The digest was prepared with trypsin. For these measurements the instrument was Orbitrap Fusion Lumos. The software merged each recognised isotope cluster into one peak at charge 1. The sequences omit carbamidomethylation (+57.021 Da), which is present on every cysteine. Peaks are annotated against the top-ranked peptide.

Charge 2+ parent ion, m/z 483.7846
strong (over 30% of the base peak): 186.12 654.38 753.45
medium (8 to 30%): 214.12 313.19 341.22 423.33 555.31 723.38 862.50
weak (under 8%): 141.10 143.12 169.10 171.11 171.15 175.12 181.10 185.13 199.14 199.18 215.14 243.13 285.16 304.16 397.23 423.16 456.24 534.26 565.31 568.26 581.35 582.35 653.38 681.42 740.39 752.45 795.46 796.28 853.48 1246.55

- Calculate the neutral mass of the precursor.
  Neutral mass = 2 × (m/z − 1.00728) = 965.555 Da.

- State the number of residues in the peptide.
  9 residues in total.

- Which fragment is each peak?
  185.13: y1 +R(+10.01), 341.22: y3 +GV, 456.24: y4 +D, 555.31: y5 +V, 654.38: y6 +V, 753.45: y7 +V, 214.12: b2 +NV, 313.19: b3 +V, 186.12: a2, 171.15: internal VV-CO, 199.14: internal VV

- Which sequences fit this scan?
  NVVVVDGVR(+10.01)
Posterior probability: 99%
Runners-up: none

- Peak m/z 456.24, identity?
  mz=456.24; ion=y4; description=the last 4 residues (DGVR), charge 1+